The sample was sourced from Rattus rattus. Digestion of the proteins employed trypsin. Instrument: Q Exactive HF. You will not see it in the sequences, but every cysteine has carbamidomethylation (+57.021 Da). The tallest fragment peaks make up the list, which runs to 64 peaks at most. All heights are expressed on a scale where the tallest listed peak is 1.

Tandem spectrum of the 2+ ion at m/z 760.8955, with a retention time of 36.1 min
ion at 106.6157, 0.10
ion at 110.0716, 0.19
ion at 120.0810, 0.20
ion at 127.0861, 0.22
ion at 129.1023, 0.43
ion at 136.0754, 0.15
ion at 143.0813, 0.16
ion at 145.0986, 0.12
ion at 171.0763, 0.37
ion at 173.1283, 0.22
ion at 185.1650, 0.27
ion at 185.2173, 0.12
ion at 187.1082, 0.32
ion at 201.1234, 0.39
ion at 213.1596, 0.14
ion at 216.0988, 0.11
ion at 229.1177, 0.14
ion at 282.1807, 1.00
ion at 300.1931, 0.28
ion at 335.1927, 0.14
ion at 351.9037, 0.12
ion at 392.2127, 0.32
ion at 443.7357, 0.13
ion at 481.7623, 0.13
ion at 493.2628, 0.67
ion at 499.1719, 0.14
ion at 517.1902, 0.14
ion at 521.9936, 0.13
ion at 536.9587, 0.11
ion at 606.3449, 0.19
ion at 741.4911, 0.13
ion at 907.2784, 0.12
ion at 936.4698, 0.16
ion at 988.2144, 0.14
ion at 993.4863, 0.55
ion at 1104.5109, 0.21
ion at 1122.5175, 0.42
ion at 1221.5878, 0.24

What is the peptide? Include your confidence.
VSLVEGSNEITGSTK
Confidence in the match: 99%
Other candidates: none

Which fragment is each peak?
335.1927 = y(3), 392.2127 = y(4), 493.2628 = y(5), 606.3449 = y(6), 936.4698 = y(9), 993.4863 = y(10), 1122.5175 = y(11), 1221.5878 = y(12), 187.1082 = b(2), 300.1931 = b(3), 129.1023 = y(1)-H2O, 1104.5109 = y(11)-H2O, 282.1807 = b(3)-H2O, 173.1283 = int(SL-CO), 185.1650 = int(LV-CO), 201.1234 = int(SL), 213.1596 = int(LV), 229.1177 = int(VE)

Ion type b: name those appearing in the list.
b2 and b3.

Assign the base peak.
The ion observed at m/z 282.1807 is b(3)-H2O. It represents the first 3 residues (VSL), charge 1+ after loss of water.

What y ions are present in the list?
y3, y4, y5, y6, y9, y10, y11 and y12.

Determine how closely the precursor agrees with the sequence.
Theoretical m/z = 760.8938, thus error = +2.3 ppm.